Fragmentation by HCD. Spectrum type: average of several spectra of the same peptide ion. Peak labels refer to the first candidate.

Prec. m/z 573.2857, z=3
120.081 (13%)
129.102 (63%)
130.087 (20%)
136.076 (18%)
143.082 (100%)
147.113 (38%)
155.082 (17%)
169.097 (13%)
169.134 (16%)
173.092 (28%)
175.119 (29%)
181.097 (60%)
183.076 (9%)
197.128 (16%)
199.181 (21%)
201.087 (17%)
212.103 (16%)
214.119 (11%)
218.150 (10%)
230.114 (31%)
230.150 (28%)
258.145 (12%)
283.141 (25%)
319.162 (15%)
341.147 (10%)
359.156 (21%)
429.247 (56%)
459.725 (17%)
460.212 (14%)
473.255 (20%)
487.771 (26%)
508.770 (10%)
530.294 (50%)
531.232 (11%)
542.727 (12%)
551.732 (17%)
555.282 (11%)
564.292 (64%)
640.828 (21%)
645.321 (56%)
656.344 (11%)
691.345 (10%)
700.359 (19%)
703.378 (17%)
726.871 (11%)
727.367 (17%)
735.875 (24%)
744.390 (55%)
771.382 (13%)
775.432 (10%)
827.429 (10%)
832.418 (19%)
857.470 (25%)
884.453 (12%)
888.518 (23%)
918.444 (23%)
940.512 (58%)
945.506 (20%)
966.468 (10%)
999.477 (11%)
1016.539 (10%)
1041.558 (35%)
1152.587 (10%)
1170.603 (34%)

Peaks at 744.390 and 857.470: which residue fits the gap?
The gap comes to 113.080. The residue that fits is leucine or isoleucine (L/I), residue mass 113.084.

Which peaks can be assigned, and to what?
{"y1": 147.113, "y2": 218.150, "y4": 429.247, "y5": 530.294, "y6": 645.321, "y7": 744.390, "y8": 857.470, "b2": 143.082, "b3": 214.119, "y1-H2O": 129.102, "y1-NH3": 130.087, "y7-NH3": 727.367, "int. PNA": 283.141, "int. TQE-H2O": 341.147, "int. TQE": 359.156}

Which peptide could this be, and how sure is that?
AAATQEMT[Carbamidomethyl]LVDTPNAK
Conf.: almost certain, 99%

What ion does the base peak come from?
The identity of the m/z 143.082 peak is b2: the first 2 residues (AA), charge 1+.

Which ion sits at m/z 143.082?
m/z 143.082 represents b2, namely the first 2 residues (AA), charge 1+.

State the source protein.
Proline--tRNA ligase (proS, P16659), residues 246 to 261.

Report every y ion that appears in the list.
y1, y2, y4, y5, y6, y7 and y8.